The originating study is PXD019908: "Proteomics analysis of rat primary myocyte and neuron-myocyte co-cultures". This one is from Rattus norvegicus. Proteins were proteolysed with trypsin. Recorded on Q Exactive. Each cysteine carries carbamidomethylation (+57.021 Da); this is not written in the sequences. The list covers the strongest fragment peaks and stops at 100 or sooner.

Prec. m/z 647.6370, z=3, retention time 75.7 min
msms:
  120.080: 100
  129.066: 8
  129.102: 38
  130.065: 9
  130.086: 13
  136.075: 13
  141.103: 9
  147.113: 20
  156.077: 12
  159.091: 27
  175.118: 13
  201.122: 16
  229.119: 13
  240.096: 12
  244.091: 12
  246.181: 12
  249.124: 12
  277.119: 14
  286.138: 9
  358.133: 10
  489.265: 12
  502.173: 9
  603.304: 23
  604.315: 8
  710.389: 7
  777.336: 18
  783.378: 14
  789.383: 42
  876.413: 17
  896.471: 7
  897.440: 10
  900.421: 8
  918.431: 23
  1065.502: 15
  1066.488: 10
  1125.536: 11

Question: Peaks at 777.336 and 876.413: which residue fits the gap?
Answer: The spacing comes out at 99.077. That corresponds to valine (V), residue mass 99.068.

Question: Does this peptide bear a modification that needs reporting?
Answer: The answer is no.

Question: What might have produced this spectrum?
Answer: FKNEEEVFEWNNEVK
P(correct): 99%

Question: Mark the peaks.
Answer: immonium F (120.080), y1-H2O (129.102), y1-NH3 (130.086), y1 (147.113), immonium W (159.091), int. EV-CO (201.122), int. EV (229.119), int. NE (244.091), y2 (246.181), int. FE-CO (249.124), int. FE (277.119), int. NNE (358.133), y4 (489.265), y5 (603.304), b6 (777.336), y6 (789.383), b7 (876.413), y7-H2O (900.421), y7 (918.431), y8 (1065.502)

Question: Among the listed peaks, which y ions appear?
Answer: y1, y2, y4, y5, y6, y7 and y8.

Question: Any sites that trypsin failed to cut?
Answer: Yes, 1: after K2.